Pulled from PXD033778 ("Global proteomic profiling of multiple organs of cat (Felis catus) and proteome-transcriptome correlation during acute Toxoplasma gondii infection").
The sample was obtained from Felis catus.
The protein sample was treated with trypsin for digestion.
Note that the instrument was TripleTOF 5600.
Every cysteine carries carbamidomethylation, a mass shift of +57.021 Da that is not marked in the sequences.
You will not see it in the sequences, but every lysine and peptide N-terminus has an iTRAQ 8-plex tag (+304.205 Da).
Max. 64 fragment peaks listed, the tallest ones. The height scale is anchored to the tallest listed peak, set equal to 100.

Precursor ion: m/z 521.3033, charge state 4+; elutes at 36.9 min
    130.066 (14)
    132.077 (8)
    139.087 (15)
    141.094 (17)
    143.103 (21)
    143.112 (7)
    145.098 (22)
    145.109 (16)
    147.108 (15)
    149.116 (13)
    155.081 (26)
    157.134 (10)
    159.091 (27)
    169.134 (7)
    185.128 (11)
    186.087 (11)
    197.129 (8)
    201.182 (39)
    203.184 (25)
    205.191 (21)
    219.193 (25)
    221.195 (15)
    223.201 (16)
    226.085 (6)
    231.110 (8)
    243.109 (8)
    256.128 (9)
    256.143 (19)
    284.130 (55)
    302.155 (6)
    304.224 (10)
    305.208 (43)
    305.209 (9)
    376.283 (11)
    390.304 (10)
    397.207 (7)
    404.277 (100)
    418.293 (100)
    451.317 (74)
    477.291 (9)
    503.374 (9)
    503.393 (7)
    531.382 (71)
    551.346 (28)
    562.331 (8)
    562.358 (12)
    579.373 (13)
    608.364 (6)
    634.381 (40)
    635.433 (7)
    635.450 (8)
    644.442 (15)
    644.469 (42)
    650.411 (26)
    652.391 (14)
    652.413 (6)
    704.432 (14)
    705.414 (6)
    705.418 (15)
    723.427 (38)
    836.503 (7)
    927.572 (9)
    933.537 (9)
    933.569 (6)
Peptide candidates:
1. VFTAIANQPWAQK: confident
Calculated monoisotopic mass: 2081.1883 Da | Mass error: -2.0 ppm | Bonds covered: 9 of 12 | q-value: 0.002 | Order taken from the database: A6-Q8, P9-W10
Peak identities: 451.32 is y1; 579.37 is y2; 650.41 is y3; 933.54 is y5; 404.28 is b1; 551.35 is b2; 652.39 is b3; 723.43 is b4; 836.50 is b5; 634.38 is b3-H2O; 705.42 is b4-H2O; 376.28 is a1; 159.09 is immonium W; 305.21 is cleaved tag